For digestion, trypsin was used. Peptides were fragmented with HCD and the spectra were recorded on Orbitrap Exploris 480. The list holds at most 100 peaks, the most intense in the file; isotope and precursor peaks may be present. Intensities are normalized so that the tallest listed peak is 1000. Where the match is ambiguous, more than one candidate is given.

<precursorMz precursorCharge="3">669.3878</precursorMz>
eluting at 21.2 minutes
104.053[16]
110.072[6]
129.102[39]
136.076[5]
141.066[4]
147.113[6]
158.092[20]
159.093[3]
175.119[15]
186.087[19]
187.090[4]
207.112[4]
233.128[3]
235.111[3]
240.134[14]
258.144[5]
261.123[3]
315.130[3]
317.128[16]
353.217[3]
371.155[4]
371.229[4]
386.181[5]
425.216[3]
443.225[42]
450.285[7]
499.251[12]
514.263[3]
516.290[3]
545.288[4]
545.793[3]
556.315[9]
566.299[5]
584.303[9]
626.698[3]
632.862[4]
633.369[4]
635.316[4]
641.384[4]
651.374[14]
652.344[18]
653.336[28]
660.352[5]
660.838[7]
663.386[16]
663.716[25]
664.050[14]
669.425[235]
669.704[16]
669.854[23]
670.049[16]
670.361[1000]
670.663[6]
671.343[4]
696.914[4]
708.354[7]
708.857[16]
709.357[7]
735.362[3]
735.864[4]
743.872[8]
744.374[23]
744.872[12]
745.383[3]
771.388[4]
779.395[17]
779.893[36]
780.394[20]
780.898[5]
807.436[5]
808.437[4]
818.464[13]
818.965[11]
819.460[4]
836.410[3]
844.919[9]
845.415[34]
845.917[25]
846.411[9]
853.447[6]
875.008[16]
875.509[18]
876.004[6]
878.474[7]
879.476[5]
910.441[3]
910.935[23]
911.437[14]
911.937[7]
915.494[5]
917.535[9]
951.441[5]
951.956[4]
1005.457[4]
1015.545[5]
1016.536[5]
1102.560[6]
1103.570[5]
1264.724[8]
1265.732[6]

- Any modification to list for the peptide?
  No, there is none to report.

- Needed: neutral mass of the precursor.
  From (m/z − 1.00728) × 3 we get 2005.142 Da.

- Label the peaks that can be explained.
  H immonium 110.072; y1-H2O+ 129.102; y1+ 147.113; W immonium 159.093; b2-H2O+ 240.134; b2+ 258.144; b3-H2O+ 353.217; b3+ 371.229; y11++ 632.862; y11++ isotope 633.369; precursor-H2O+++ 663.386; precursor-NH3+++ 663.716; precursor-NH3+++ isotope 664.050; y12++ 696.914; y14++ 818.464; y14++ isotope 818.965; y14++ 2nd isotope 819.460; y15++ 875.008; y15++ isotope 875.509; y15++ 2nd isotope 876.004; y8+ 917.535; y11+ 1264.724; y11+ isotope 1265.732

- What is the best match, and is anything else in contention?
  EKLGWKPHITLEKGLEK, 0.99
Probable second peptide in the scan: NAMMAAGQQSHALEDFKR, 3+, precursor 668.98. Ions: y1+ 175.119; b2+ 186.087; b3+ 317.128; y3+ 450.285; y6+ 807.436; y7+ 878.474; y9+ 1102.560